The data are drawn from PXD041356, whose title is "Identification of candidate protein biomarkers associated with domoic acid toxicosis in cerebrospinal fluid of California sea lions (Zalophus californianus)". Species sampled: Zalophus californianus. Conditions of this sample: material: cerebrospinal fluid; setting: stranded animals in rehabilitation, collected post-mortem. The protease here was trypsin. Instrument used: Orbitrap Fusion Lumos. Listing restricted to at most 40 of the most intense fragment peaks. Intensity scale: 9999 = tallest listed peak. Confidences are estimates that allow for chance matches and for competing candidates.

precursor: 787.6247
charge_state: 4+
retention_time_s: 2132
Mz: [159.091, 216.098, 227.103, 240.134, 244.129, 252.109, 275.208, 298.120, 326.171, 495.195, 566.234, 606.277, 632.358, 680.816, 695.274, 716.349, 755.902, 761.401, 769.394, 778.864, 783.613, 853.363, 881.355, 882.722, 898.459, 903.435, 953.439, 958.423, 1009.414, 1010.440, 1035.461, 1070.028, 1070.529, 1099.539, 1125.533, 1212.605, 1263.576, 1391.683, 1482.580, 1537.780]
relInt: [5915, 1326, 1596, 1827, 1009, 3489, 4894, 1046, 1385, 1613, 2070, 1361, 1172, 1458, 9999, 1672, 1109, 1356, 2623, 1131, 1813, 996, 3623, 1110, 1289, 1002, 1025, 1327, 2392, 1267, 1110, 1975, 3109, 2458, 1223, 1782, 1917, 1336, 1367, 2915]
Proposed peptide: HNQDAEWQSQEEKPEVISNHEEIDKK, 99%
Mods: none | Molecular formula: C133H203N39O50 | Calculated mass: 3146.4541 Da | Intensity explained: 76% | Backbone bonds with an ion: 14 of 25 | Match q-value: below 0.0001 | From protein: SPARC-like protein 1 (SPARCL1, A0A6J2DC08) | Protein positions: 296-321 | Organism: Zalophus californianus | Observed mass: 3146.470 Da | Residues the ladder does not order: H1-N2, Q3-D4, S9-E12, P14-V16, S18-N19, E22-D24
Matched peaks:
mz,ion
159.091,immonium W
216.098,internal QS
227.103,internal PE
244.129,internal DK
252.109,b2
275.208,y2
326.171,internal PEV
495.195,b4
566.234,b5
632.358,y5
695.274,b6
761.401,y6
769.394,y13++
853.363,a7
881.355,b7
898.459,y7
958.423,b24+++
1009.414,b8
1070.028,y18++
1070.529,y18++ isotope
1099.539,y9
1125.533,y19-NH3++
1212.605,y10
1482.580,b12
1537.780,y13